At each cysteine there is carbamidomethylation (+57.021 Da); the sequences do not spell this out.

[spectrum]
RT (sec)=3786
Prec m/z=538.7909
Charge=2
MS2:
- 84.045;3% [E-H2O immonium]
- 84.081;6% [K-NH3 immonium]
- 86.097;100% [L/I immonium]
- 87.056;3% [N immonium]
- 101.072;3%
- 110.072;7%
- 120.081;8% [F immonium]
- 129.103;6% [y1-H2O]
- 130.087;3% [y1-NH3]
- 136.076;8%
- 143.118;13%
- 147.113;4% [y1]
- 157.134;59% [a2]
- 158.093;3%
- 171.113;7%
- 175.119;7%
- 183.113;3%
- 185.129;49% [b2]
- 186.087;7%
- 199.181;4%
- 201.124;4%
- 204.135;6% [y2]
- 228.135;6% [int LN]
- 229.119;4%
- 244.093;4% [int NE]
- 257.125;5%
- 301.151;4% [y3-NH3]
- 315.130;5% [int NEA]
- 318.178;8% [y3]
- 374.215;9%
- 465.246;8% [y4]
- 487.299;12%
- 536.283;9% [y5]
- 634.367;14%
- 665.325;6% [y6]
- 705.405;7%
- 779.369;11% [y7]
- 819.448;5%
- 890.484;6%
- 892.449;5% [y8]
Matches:
* ALLNEAFNGK - secure, 99%
Modified residues: none; Formula: C48H77N13O15; Precursor error: +1.0 ppm; Share of listed intensity explained: 71%; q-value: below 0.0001; Protein match: Glycine N-methyltransferase (gnmt, A0A8P4JUS2); Residues: 263-272; Species: Dicentrarchus labrax

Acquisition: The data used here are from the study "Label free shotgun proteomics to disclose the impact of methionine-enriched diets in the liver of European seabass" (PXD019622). This one is from Dicentrarchus labrax. Sample conditions: material: liver; time: 85 days of feeding. Digestion of the proteins employed trypsin. Instrument = Q Exactive.